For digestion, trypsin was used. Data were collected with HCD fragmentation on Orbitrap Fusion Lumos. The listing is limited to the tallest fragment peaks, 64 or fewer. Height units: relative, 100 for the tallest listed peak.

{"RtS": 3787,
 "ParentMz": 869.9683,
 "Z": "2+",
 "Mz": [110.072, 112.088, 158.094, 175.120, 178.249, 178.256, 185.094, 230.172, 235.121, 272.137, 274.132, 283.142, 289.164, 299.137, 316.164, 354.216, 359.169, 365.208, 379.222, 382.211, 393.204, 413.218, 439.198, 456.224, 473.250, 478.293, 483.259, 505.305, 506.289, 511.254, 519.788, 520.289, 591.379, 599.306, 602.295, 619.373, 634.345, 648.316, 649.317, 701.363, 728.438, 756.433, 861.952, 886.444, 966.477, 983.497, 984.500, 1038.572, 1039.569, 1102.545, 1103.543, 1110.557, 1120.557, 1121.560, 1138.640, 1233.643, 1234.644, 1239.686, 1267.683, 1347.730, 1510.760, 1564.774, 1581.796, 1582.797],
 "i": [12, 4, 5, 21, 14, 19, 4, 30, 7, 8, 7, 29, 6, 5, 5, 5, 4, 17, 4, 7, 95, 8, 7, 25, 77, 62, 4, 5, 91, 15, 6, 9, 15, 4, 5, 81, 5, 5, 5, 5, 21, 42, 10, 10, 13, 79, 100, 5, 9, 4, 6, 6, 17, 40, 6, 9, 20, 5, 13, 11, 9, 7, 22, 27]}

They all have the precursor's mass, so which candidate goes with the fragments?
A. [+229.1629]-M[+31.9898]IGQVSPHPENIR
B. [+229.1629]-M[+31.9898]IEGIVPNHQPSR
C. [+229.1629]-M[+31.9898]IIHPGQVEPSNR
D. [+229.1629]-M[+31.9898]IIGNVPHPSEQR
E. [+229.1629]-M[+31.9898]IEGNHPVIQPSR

C. Matched ions (b and y): 5 for A, 5 for B, 15 for C, 7 for D and 5 for E.

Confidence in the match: 90%
Fragment annotation: 393.204 is b1, 506.289 is b2, 619.373 is b3, 983.497 is y9, 473.250 is y4, 478.293 is a2, 756.433 is b4, 230.172 is cleaved tag, 283.142 is internal PGQ, 456.224 is y4-NH3, 175.120 is y1, 728.438 is a4, 1120.557 is y10, 365.208 is a1, 591.379 is a3, 511.254 is internal PGQVE, 966.477 is y9-NH3, 110.072 is imm H, 886.444 is y8, 1233.643 is y11, 272.137 is y2-NH3, 235.121 is internal HP, 382.211 is internal PGQV, 519.788 is b7(2+), 289.164 is y2, 602.295 is y5, 1038.572 is b7, 299.137 is internal PSN, 701.363 is y6, 158.094 is y1-NH3, 1102.545 is y10-H2O, 112.088 is imm R-NH3, 185.094 is internal PS, 359.169 is y3-NH3